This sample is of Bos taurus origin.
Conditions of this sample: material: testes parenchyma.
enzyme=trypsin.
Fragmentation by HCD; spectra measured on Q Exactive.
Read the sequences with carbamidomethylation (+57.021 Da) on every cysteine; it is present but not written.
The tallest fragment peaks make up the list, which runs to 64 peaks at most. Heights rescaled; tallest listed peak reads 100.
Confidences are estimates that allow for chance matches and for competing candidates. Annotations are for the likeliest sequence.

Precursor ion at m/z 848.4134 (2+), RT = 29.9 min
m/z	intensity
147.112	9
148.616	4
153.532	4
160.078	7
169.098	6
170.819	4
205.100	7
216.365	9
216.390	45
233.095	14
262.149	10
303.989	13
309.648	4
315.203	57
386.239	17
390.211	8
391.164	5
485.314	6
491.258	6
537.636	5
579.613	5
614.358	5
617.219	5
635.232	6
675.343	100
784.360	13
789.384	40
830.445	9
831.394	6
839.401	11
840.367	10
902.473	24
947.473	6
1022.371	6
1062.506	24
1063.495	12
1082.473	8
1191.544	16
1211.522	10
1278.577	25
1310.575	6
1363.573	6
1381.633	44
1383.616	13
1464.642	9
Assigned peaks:
147.112: y1 +K
315.203: y3 +PA
386.239: y4 +A
485.314: y5 +V
614.358: y6 +E
1082.473: b10
1211.522: b11 +E
1310.575: b12 +V
1381.633: b13 +A
789.384: y15-NH3²⁺
839.401: precursor-H2O²⁺
ID: TASFSESRTDEVAPAK (strong, 90%)
Modifications: none
Calculated monoisotopic mass: 1694.8111 Da
Mass error: +0.7 ppm
Share of listed intensity explained: 32%
Backbone bonds with an ion: 5 of 15
From protein: ATP-citrate synthase (ACLY, Q32PF2)
Order taken from the database: T1-D10, P14-A15
Apparently also in the isolation window: MTGESECLNPSTQSR, charge 2, m/z 848.87; its peaks: b2 233.095, y2 262.149, y3 390.211, y4 491.258, b6 635.232, y6 675.343, y8 902.473, y9 1062.506, y10 1191.544, y11 1278.577, y13 1464.642